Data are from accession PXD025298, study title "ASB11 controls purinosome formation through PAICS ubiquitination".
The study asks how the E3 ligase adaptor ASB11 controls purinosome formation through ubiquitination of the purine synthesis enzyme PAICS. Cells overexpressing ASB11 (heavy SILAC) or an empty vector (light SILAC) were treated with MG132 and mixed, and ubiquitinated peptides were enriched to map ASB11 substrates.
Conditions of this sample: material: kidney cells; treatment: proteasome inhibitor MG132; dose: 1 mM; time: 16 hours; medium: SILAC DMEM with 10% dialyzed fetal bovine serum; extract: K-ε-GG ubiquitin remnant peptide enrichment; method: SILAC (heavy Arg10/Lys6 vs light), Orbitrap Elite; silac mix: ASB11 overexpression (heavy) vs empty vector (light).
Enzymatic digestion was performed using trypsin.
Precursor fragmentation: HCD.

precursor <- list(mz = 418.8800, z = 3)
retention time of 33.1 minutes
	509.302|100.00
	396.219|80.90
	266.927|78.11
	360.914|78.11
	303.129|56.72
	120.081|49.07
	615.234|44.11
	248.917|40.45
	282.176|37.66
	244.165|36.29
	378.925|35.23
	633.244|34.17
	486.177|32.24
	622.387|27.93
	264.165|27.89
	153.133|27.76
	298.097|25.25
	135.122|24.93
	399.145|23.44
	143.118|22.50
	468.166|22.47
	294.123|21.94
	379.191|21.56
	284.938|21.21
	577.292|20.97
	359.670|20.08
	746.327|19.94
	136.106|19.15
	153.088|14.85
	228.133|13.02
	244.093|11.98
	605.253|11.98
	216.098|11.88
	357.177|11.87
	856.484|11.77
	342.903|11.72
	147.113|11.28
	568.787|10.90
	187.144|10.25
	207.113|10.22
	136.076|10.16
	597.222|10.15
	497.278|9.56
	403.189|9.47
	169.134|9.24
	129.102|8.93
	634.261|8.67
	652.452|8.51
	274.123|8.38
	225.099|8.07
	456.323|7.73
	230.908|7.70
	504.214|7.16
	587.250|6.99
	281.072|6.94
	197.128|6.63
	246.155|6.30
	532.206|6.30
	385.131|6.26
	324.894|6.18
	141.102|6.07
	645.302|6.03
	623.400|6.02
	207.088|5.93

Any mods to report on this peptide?
Modified: yes (carbamidomethylation on C2 and a heavy SILAC label on K10).

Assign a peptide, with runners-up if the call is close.
TC(+57.02)HSFIINEK(+6.02) (confidence 99%)

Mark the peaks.
F immonium at 120.08 | y1-H2O at 135.12 | y1-NH3 at 136.11 | y1 at 153.13 | int HS-H2O at 207.09 | int NE-CO at 216.10 | int HS at 225.10 | int IN at 228.13 | int NE at 244.09 | y2-H2O at 264.17 | y2 at 282.18 | int C(+57.02)H at 298.10 | int INE at 357.18 | y3-NH3 at 379.19 | int C(+57.02)HS at 385.13 | y3 at 396.22 | b3 at 399.15 | b4-H2O at 468.17 | b4 at 486.18 | y8++ at 497.28 | y4 at 509.30 | y9++ at 577.29 | a5 at 605.25 | b5-H2O at 615.23 | y5 at 622.39 | y5 isotope at 623.40 | b5 at 633.24 | b6 at 746.33 | y7 at 856.48

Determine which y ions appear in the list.
y1, y2, y3, y4, y5, y7, y8 and y9.